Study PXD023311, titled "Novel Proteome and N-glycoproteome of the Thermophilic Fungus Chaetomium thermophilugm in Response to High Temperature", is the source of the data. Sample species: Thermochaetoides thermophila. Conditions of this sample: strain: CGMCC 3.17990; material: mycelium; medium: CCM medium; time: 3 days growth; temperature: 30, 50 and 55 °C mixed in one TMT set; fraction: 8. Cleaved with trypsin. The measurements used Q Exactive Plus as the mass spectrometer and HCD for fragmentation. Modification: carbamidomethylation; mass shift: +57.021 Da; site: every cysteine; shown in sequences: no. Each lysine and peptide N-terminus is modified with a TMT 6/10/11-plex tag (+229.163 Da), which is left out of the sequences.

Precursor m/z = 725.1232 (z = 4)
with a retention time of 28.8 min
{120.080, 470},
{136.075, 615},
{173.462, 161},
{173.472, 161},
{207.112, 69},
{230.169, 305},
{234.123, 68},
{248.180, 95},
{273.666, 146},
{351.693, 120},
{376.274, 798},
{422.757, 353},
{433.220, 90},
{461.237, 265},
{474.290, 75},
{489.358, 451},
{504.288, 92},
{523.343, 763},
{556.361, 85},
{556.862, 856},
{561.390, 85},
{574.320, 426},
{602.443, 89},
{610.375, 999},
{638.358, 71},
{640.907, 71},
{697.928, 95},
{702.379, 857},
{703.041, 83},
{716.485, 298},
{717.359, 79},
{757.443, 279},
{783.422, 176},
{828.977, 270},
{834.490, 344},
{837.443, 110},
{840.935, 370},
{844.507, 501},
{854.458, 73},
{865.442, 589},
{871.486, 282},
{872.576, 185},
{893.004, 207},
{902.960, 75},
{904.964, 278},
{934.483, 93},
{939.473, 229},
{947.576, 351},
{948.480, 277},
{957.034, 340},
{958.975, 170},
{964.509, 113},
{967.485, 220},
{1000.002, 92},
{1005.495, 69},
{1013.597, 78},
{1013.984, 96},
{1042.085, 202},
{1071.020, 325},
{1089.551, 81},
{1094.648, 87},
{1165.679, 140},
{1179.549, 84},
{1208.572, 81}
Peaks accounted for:
610.375	y3
702.379	b4
376.274	y1
523.343	y2
136.075	imm. Y
865.442	b5
120.080	imm. F
574.320	b3
840.935	b10^2+
1071.020	b14^2+
230.169	intact tag
871.486	y5
757.443	y4
904.964	b11^2+
948.480	b12^2+
461.237	b2
939.473	b12-18^2+
967.485	y12^2+
783.422	b9^2+
958.975	y12-17^2+
964.509	b6
837.443	a5
1179.549	b16-17^2+
1208.572	b8
1089.551	y7
717.359	internal-EDKD
902.960	y11^2+
854.458	y5-17
1005.495	b13-17^2+
First choice: CAIQYVEDKDQSMNFSFK
Confidence in the match: confident, 99%
Mods: only the fixed ones | Explained intensity: 59% | Protein match: mRNA export factor GLE2 (GLE2, G0SEA3) | Species: Chaetomium thermophilum | Order not fixed by the main ion series: C1-A2